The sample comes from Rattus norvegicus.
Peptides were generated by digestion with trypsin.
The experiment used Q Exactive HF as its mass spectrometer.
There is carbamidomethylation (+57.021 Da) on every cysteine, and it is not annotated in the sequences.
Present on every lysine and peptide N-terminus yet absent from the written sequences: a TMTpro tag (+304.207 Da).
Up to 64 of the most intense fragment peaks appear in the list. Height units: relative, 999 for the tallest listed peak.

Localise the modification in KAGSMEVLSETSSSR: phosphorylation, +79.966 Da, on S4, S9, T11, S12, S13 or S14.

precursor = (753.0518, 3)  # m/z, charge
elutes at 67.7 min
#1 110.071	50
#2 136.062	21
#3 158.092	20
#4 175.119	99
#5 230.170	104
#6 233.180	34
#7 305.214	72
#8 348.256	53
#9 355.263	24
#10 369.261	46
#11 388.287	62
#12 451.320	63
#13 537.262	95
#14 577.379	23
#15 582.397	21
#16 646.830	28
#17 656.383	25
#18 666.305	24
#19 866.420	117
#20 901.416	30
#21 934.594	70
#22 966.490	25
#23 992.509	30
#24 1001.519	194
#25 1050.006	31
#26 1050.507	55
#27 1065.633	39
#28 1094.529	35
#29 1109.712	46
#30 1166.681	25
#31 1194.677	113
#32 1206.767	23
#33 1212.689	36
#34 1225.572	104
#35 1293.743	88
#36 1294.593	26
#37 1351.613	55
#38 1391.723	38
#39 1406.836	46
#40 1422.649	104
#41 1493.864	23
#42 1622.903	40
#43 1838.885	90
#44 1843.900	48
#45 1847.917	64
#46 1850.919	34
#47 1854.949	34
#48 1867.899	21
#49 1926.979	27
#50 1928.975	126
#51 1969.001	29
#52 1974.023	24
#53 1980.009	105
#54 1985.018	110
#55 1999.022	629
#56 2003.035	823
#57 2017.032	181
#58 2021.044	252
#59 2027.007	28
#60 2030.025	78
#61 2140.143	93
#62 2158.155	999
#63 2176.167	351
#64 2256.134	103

Position of the modification: S4. Written out: KAGS[Phospho]MEVLSETSSSR. For y(8) at 866.420, y(11) at 1225.572 and b(7) at 1391.723, S4 gives a match and placement on S9 gives none. y(5) at 537.262, y(8) at 866.420 and y(11) at 1225.572 can be matched with the modification on S4, but not with it on T11. Compatible with y(5) at 537.262, y(8) at 866.420 and y(11) at 1225.572: S4. Not compatible: S12.

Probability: 0.99
Assigned peaks: y(1) 175.119 | y(5) 537.262 | y(6) 666.305 | y(8) 866.420 | y(10) 1094.529 | y(11) 1225.572 | b(1)++ 369.261 | b(6)++ 646.830 | b(7) 1391.723 | y(1)-NH3 158.092 | y(12)-H3PO4 1294.593 | y(13)-H3PO4 1351.613 | y(14)-H3PO4 1422.649 | b(4)-H3PO4 934.594 | b(5)-H3PO4 1065.633 | b(6)-H3PO4 1194.677 | b(7)-H3PO4 1293.743 | b(8)-H3PO4 1406.836 | b(9)-H3PO4 1493.864 | b(10)-H3PO4 1622.903 | tag ion 305.214